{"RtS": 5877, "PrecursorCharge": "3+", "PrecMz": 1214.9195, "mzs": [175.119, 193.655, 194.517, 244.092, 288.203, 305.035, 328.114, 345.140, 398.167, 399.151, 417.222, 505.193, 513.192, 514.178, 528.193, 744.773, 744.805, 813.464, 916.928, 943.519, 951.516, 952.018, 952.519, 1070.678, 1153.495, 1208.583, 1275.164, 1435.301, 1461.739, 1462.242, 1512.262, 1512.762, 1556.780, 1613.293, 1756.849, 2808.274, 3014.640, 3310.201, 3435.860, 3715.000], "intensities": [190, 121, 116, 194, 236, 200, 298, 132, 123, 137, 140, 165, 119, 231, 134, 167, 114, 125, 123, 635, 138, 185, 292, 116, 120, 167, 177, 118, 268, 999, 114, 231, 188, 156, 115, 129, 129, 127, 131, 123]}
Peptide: QDTADSTPYDEEFEIPYRPNLNVISALM(+15.99)EIR
Confidence: 90%
Lower-ranked matches: none found
Chemical formula: C159H244N40O56S
Mass error: +4.7 ppm
Matched intensity: 40%
Cleavages seen: 8 of 30
Organism: Bacillus subtilis
Observed mass: 3641.737 Da
Order taken from the database: Q1-D2, A4-D5, S6-D10, E11-I15, P16-I24, S25-E29
Fragment ions:
175.119,y1+ +R
288.203,y2+ +I
951.516,y16++
1275.164,y21++
1556.780,y26++
244.092,b2+ +QD
345.140,b3+ +T
2808.274,b24+
328.114,b3-NH3+
398.167,b4-H2O+
399.151,b4-NH3+
513.192,b5-H2O+
514.178,b5-NH3+
417.222,int(PYR)
505.193,int(PYDE)
952.018,y16++ M+1
952.519,y16++ M+2

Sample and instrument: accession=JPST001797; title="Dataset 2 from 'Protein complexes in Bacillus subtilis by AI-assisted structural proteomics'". The sample derives from Bacillus subtilis subsp. subtilis str. 168. Sample details: strain: 168; material: cell debris (insoluble fraction); treatment: in-cell crosslinking with DSSO; fraction: SCX 7, SEC 7. Proteolysis: trypsin. Spectrometer: Q Exactive HF.